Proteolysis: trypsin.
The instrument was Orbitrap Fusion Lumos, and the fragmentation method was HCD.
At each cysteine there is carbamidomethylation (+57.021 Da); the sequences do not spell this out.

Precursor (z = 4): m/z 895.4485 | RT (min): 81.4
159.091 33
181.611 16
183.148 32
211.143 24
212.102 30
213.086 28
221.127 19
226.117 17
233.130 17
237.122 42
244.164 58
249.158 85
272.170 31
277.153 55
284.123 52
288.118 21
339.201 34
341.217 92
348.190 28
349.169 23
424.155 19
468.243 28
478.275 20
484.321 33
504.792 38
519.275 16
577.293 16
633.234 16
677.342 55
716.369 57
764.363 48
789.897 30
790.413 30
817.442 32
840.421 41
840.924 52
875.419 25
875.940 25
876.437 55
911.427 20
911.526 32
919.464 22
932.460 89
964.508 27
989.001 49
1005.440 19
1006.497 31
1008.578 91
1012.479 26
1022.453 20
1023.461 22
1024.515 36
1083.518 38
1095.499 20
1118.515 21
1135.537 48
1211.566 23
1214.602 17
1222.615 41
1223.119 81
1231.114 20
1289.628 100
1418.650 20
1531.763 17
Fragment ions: 349.169 is y3 +SDK; 519.275 is y5 +GL; 677.342 is y7 +GT; 919.464 is y9 +EI; 1006.497 is y10 +S; 1289.628 is y12 +PW; 932.460 is y17^2+; 989.001 is y18^2+ +I; 1024.515 is y19^2+ +A; 1222.615 is y23^2+; 288.118 is b3 +TAD; 875.419 is b8; 1022.453 is b9 +M[Oxidation]; 1135.537 is b10 +I; 1418.650 is b13 +PDA; 1118.515 is b10-17; 284.123 is internal-PDA; 468.243 is internal-PDALA; 159.091 is immonium W; 1023.461 is b9 isotope; 1223.119 is y23^2+ isotope
Shortlist:
- TADFINNVM[Oxidation]IPDALAIGQFNKPWSEIGTGLSDK | 0.90
Modified residues: oxidation on M9
Calculated monoisotopic mass: 3577.7763 Da
Intensity explained: 36%
Bond coverage: 14 of 32
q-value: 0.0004
Measured neutral mass: 3577.765 Da
Order taken from the database: T1-D3, F4-V8, P11-A13, G17-K21, P22-W23, E25-I26, G27-T28, G29-L30, S31-K33